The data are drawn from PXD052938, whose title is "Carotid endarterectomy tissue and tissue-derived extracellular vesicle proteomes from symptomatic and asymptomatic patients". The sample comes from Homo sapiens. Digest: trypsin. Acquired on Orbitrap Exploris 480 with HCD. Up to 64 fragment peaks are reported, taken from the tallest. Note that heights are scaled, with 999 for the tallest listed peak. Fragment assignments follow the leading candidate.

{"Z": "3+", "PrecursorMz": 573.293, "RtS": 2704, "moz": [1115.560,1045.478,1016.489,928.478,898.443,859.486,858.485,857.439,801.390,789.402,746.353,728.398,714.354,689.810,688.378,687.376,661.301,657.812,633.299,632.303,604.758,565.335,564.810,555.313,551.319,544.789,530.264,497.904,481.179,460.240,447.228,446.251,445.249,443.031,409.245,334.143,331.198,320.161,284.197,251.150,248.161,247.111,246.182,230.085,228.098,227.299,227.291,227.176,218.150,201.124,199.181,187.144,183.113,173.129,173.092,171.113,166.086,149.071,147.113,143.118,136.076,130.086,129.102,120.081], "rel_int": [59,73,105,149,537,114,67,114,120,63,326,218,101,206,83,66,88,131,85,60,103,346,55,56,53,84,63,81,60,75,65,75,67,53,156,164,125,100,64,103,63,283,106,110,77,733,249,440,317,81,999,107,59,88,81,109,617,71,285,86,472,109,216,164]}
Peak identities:
147.113,y1+
218.150,y2+
633.299,y5+
801.390,y7+
898.443,y8+
1045.478,y9+
604.758,y10++
661.301,y11++
689.810,y12++
746.353,y13++
497.904,y13+++
227.176,b2+
129.102,y1-H2O+
130.086,y1-NH3+
201.124,y2-NH3+
657.812,y12-CH4SO++
714.354,y13-CH4SO++
199.181,a2+
284.197,int. ILG
334.143,int. GLM[+31.9898]
447.228,int. LGLM[+31.9898]
481.179,int. GLM[+31.9898]M[+15.9949]
136.076,Y immonium
Candidate: LILGLM[+31.9898]M[+15.9949]PPAHYDAK
Confidence: strong
Mods: dioxidation on M6 and oxidation on M7; Cleavages seen: 10 of 14; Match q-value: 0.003; Taxon: Homo sapiens; Observed mass: 1716.857 Da